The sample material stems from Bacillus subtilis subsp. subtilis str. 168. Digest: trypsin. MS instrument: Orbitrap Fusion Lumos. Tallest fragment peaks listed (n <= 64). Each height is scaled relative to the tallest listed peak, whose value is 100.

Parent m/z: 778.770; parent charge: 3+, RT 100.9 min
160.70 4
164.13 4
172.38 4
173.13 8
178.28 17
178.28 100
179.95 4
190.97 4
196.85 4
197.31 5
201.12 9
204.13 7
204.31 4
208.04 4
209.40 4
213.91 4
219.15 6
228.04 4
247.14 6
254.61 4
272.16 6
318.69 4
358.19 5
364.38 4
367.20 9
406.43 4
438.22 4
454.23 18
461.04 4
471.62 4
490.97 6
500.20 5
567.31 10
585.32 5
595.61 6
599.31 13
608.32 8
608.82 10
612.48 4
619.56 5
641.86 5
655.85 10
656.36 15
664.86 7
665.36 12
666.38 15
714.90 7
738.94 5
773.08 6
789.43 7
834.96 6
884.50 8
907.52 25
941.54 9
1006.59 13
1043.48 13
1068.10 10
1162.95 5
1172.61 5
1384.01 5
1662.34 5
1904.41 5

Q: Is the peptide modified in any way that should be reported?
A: Yes, record oxidation on M5.

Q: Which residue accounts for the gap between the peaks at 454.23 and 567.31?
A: It works out to 113.08, which fits leucine or isoleucine (L/I) (residue mass 113.08).

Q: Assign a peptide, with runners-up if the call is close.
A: SLAEM[Oxidation]KPVIETLVQLVISYGK - firm

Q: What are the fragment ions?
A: 907.52 (y8), 454.23 (y4), 656.36 (b12-H2O^2 M+1), 666.38 (y6), 599.31 (b11-H2O^2), 1006.59 (y9), 567.31 (y5), 608.82 (b11^2 M+1), 655.85 (b12-H2O^2), 367.20 (y3), 201.12 (b2), 884.50 (b16^2), 608.32 (b11^2), 173.13 (a2), 204.13 (y2), 664.86 (b12^2), 834.96 (b15^2), 272.16 (b3)